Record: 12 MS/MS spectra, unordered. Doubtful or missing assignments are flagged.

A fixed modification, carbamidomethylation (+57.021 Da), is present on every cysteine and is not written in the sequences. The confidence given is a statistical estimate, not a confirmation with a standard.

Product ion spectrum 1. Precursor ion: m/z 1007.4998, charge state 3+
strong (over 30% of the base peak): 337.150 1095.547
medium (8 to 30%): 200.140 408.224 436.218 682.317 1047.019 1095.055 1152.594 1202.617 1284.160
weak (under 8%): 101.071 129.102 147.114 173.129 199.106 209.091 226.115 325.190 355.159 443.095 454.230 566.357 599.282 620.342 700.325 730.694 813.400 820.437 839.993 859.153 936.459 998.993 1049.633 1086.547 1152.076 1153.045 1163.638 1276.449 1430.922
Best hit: EPQVYTLPPSQEEMTKN(deam)QVSLTCLVK
Probability correct: 35%
Lower-ranked matches: EPQVYTLPPSQEEMTKNQ(deam)VSLTCLVK (30%); EPQVYTLPPSQ(deam)EEMTKNQVSLTCLVK (25%)
Same sequence; the site is what is uncertain.
Source protein: Immunoglobulin heavy constant gamma 4 (IGHG4, P01861)
Protein positions: 225-250
Organism: Homo sapiens
Ion assignments under the best match: 147.11 is y1, 620.34 is y5, 1047.02 is y18^2, 1095.55 is y19^2, 1152.08 is y20^2, 1202.62 is y21^2, 1284.16 is y22^2, 355.16 is b3, 454.23 is b4, 129.10 is y1-H2O, 1086.55 is y19-H2O^2, 209.09 is b2-H2O, 337.15 is b3-H2O, 436.22 is b4-H2O, 599.28 is b5-H2O, 700.33 is b6-H2O, 813.40 is b7-H2O, 199.11 is a2, 325.19 is int. PQV, 101.07 is imm(Q)

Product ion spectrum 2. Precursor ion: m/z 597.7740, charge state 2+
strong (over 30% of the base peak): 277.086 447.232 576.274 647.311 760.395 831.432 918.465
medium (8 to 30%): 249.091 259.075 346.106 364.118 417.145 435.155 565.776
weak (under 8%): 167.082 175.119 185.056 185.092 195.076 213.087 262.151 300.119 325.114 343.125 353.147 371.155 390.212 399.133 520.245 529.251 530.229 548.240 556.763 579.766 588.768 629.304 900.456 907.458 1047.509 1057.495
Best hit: M(ox)ESAIAEGGASR
Probability correct: 99%
Calculated monoisotopic mass: 1193.5347 Da
Precursor error: -1.0 ppm
Source protein: Eukaryotic translation initiation factor 4 gamma 2 (EIF4G2, P78344)
Protein positions: 1-12
Organism: Homo sapiens
Ion assignments: 175.12 is y1, 262.15 is y2, 390.21 is y4, 447.23 is y5, 576.27 is y6, 647.31 is y7, 760.40 is y8, 831.43 is y9, 918.47 is y10, 1047.51 is y11, 277.09 is b2, 364.12 is b3, 435.16 is b4, 548.24 is b5, 629.30 is y7-H2O, 900.46 is y10-H2O, 213.09 is b2-CH4SO, 259.08 is b2-H2O, 300.12 is b3-CH4SO, 346.11 is b3-H2O, 371.16 is b4-CH4SO, 417.15 is b4-H2O, 530.23 is b5-H2O, 249.09 is a2, 520.25 is a5, 565.78 is parent-CH4SO^2, 588.77 is parent-H2O^2

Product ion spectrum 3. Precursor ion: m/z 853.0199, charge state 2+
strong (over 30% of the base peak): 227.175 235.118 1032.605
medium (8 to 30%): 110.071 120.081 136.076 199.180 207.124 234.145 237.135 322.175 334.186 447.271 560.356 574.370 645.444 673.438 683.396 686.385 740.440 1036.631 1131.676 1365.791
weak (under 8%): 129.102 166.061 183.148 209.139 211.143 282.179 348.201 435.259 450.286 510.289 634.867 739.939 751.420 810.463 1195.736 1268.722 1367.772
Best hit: LILPHVPAILQYLSK
Probability correct: 99%
Calculated monoisotopic mass: 1704.0338 Da
Precursor error: -5.0 ppm
Source protein: Small subunit processome component 20 homolog (UTP20, O75691)
Protein positions: 1298-1312
Organism: Homo sapiens
Ion assignments: 234.15 is y2, 510.29 is y4, 1032.61 is y9, 1131.68 is y10, 1268.72 is y11, 634.87 is y11^2, 1365.79 is y12, 683.40 is y12^2, 739.94 is y13^2, 227.18 is b2, 574.37 is b5, 673.44 is b6, 1195.74 is b11, 129.10 is y1-H2O, 199.18 is a2, 645.44 is a6, 183.15 is int. LP-CO, 207.12 is int. PH-CO, 209.14 is int. HV-CO, 211.14 is int. LP, 235.12 is int. PH, 237.14 is int. HV, 282.18 is int. PAI, 334.19 is int. PHV, 348.20 is int. LPH, 447.27 is int. LPHV, 686.39 is int. PAILQY, 110.07 is imm(H), 136.08 is imm(Y), 740.44 is y13^2 M+1

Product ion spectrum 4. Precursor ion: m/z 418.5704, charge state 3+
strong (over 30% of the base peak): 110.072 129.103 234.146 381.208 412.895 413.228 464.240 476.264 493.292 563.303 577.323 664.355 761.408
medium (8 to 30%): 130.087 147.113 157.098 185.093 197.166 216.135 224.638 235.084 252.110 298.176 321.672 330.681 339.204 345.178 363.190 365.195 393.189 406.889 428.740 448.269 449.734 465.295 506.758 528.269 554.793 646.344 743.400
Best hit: KLNHPSLTESK
Probability correct: 99%
Calculated monoisotopic mass: 1252.6776 Da
Precursor error: +9.4 ppm
Source protein: Centromere protein R (ITGB3BP, Q13352)
Protein positions: 66-76
Organism: Homo sapiens
Ion assignments: 147.11 is y1, 234.15 is y2, 363.19 is y3, 464.24 is y4, 577.32 is y5, 664.36 is y6, 761.41 is y7, 381.21 is y7^2, 449.73 is y8^2, 506.76 is y9^2, 563.30 is y10^2, 493.29 is b4, 129.10 is y1-H2O, 130.09 is y1-NH3, 216.14 is y2-H2O, 345.18 is y3-H2O, 646.34 is y6-H2O, 743.40 is y7-H2O, 554.79 is y10-NH3^2, 339.20 is b3-NH3, 476.26 is b4-NH3, 330.68 is b6-NH3^2, 465.30 is a4, 412.90 is parent-NH3^3, 157.10 is int. PS-CO, 185.09 is int. PS, 252.11 is int. NH, 298.18 is int. PSL, 365.20 is int. LNH, 528.27 is int. PSLTE, 110.07 is imm(H), 413.23 is parent-NH3^3 M+1

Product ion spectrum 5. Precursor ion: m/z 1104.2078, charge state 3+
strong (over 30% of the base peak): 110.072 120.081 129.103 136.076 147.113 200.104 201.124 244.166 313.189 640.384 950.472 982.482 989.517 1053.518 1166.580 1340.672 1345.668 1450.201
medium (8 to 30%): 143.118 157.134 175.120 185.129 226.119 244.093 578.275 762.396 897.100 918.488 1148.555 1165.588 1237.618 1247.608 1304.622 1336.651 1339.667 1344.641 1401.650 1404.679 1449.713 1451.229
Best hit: AGDFLEANYMNLQRSYTVAIAGYALAQM(ox)GR
Probability correct: 90%
Calculated monoisotopic mass: 3309.5911 Da
Precursor error: +3.2 ppm
Source protein: Complement C3 (C3, P01024)
Protein positions: 1172-1201
Organism: Homo sapiens
Ion assignments: 175.12 is y1, 578.28 is y5, 762.40 is y7, 982.48 is y9, 1053.52 is y10, 1165.59 is y21^2, 1339.67 is y24^2, 244.09 is b3, 918.49 is y9-CH4SO, 989.52 is y10-CH4SO, 313.19 is int. LAQ, 120.08 is imm(F), 136.08 is imm(Y)

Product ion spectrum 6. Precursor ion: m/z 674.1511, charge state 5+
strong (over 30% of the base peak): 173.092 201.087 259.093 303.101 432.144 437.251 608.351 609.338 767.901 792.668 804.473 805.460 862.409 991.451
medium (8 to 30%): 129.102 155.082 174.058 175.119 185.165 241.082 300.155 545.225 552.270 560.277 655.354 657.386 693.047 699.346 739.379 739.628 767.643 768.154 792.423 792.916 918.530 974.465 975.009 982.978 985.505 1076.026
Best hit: AEVIAGRMLKFSVFYRNQHKEYFDYVR
Probability correct: 90%
Calculated monoisotopic mass: 3365.7132 Da
Precursor error: +1.8 ppm
Source protein: Phytanoyl-CoA hydroxylase-interacting protein-like (PHYHIPL, Q96FC7)
Protein positions: 173-199
Organism: Homo sapiens
Ion assignments: 175.12 is y1, 437.25 is y3, 699.35 is y5, 862.41 is y6, 991.45 is y7, 560.28 is y8^2, 982.98 is y14^2, 1076.03 is y16^2, 985.51 is y23^3, 201.09 is b2, 300.16 is b3, 974.47 is y14-NH3^2, 173.09 is a2

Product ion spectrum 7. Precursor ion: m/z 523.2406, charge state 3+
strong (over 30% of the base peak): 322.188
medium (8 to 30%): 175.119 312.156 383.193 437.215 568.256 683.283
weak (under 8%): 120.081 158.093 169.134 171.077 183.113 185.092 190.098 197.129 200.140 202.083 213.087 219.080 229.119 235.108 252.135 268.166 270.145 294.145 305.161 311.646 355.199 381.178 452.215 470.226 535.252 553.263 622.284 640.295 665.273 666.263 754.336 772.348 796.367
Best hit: DPVASTSNLDMDFR
Probability correct: 99%
Calculated monoisotopic mass: 1566.6984 Da
Precursor error: +1.0 ppm
Source protein: Phospholipid transfer protein (PLTP, P55058)
Protein positions: 222-235
Organism: Homo sapiens
Ion assignments: 175.12 is y1, 322.19 is y2, 437.22 is y3, 568.26 is y4, 683.28 is y5, 796.37 is y6, 213.09 is b2, 312.16 is b3, 383.19 is b4, 470.23 is b5, 772.35 is b8, 158.09 is y1-NH3, 305.16 is y2-NH3, 665.27 is y5-H2O, 294.15 is b3-H2O, 452.22 is b5-H2O, 553.26 is b6-H2O, 640.30 is b7-H2O, 754.34 is b8-H2O, 185.09 is a2, 355.20 is a4, 169.13 is int. PV-CO, 197.13 is int. PV, 202.08 is int. SN, 229.12 is int. LD, 268.17 is int. PVA, 120.08 is imm(F)

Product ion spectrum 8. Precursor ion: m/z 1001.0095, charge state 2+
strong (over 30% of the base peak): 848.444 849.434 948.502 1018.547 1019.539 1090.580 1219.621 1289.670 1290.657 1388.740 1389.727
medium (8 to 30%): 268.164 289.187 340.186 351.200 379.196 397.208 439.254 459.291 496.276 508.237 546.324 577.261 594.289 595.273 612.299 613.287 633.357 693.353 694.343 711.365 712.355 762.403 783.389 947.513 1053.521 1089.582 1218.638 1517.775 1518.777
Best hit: SQGPLEVAEAAVSQ(deam)SSGLAAK
Probability correct: 99%
Calculated monoisotopic mass: 2000.0062 Da
Precursor error: -0.9 ppm
Source protein: Core histone macro-H2A.2 (MACROH2A2, Q9P0M6)
Protein positions: 251-271
Organism: Homo sapiens
Ion assignments: 289.19 is y3, 459.29 is y5, 546.32 is y6, 633.36 is y7, 762.40 is y8, 849.43 is y9, 948.50 is y10, 1019.54 is y11, 1090.58 is y12, 1219.62 is y13, 1290.66 is y14, 1389.73 is y15, 1518.78 is y16, 612.30 is b6, 711.37 is b7, 1053.52 is b11, 594.29 is b6-H2O, 595.27 is b6-NH3, 693.35 is b7-H2O, 694.34 is b7-NH3, 268.16 is int. GPL, 340.19 is int. PLE, 397.21 is int. GPLE, 439.25 is int. PLEV

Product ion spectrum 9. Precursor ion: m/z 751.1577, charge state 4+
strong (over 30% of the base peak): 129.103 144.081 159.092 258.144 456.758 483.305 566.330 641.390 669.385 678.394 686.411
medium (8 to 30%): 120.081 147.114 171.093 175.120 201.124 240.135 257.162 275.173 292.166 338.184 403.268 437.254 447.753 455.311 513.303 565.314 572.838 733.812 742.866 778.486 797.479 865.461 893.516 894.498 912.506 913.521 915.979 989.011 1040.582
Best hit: GRVGLWKDIFTVSMNEKFDLVYKQK
Probability correct: 99%
Calculated monoisotopic mass: 3000.5895 Da
Precursor error: +4.0 ppm
Source protein: Sulfotransferase 4A1 (SULT4A1, Q9BR01)
Protein positions: 248-272
Organism: Homo sapiens
Ion assignments: 147.11 is y1, 275.17 is y2, 403.27 is y3, 566.33 is y4, 778.49 is y6, 893.52 is y7, 1040.58 is y8, 989.01 is y16^2, 483.31 is b5, 669.39 is b6, 797.48 is b7, 912.51 is b8, 456.76 is b8^2, 513.30 is b9^2, 129.10 is y1-H2O, 257.16 is y2-H2O, 258.14 is y2-NH3, 894.50 is b8-H2O, 447.75 is b8-H2O^2, 455.31 is a5, 641.39 is a6, 201.12 is int. TV, 292.17 is int. YK, 120.08 is imm(F), 159.09 is imm(W)

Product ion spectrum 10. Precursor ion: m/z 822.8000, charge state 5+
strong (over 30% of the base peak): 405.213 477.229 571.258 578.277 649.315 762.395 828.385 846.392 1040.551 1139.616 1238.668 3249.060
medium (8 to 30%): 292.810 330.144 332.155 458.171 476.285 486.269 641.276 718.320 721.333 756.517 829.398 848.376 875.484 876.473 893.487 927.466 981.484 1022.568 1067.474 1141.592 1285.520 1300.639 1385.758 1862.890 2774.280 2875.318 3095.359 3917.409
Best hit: SNTTSKPSHLVDAHTAEVNCLSFNPYSEFILATGSADK via the M+1 peak
Probability correct: 55%
Ion assignments: 477.23 is y5, 578.28 is y6, 649.32 is y7, 762.40 is y8, 875.48 is y9

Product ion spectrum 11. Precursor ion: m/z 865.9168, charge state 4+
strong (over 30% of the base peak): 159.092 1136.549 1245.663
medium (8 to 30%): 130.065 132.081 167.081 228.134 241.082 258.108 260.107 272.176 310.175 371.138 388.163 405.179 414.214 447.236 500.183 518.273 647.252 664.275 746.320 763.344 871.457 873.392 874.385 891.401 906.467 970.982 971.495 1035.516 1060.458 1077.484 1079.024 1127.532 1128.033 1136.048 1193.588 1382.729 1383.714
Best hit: QMQEFVQWLNSEEAMNLHPVEFAALAHYK
Probability correct: 99%
Calculated monoisotopic mass: 3459.6380 Da
Precursor error: +0.0 ppm
Source protein: Protein adenylyltransferase FICD (FICD, Q9BVA6)
Protein positions: 330-358
Organism: Homo sapiens
Ion assignments: 310.18 is y2, 447.24 is y3, 518.27 is y4, 1245.66 is y11, 1382.73 is y12, 906.47 is y16^2, 970.98 is y17^2, 1035.52 is y18^2, 1079.02 is y19^2, 1136.05 is y20^2, 260.11 is b2, 388.16 is b3, 664.28 is b5, 763.34 is b6, 891.40 is b7, 1077.48 is b8, 1127.53 is y20-NH3^2, 371.14 is b3-NH3, 500.18 is b4-NH3, 647.25 is b5-NH3, 746.32 is b6-NH3, 873.39 is b7-H2O, 874.39 is b7-NH3, 1060.46 is b8-NH3, 228.13 is int. VQ, 258.11 is int. QE, 405.18 is int. QEF, 414.21 is int. VQW, 159.09 is imm(W), 1128.03 is y20-NH3^2 M+1, 1136.55 is y20^2 M+1

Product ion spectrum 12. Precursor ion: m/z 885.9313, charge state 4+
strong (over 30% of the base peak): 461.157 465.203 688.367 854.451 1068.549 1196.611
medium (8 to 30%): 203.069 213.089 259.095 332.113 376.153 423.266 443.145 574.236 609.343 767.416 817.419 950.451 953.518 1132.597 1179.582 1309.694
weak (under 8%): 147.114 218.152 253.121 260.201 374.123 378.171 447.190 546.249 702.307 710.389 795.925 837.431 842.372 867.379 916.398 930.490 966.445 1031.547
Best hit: AMTVDREFPEMNLESVTPM(ox)TLTTLEGGNLEAK
Probability correct: 45%
Lower-ranked matches: AMTVDREFPEM(ox)NLESVTPMTLTTLEGGNLEAK (35%); AM(ox)TVDREFPEMNLESVTPMTLTTLEGGNLEAK (10%)
Same sequence; the site is what is uncertain.
Source protein: Lipocalin-1 (LCN1, P31025)
Protein positions: 39-70
Organism: Homo sapiens
Ion assignments under the best match: 147.11 is y1, 218.15 is y2, 688.37 is y7, 817.42 is y8, 1031.55 is y10, 1132.60 is y11, 950.45 is b8, 837.43 is y16-H2O^2

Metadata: The biological source of the sample is Homo sapiens. Digested with trypsin. Peptides were fragmented with HCD.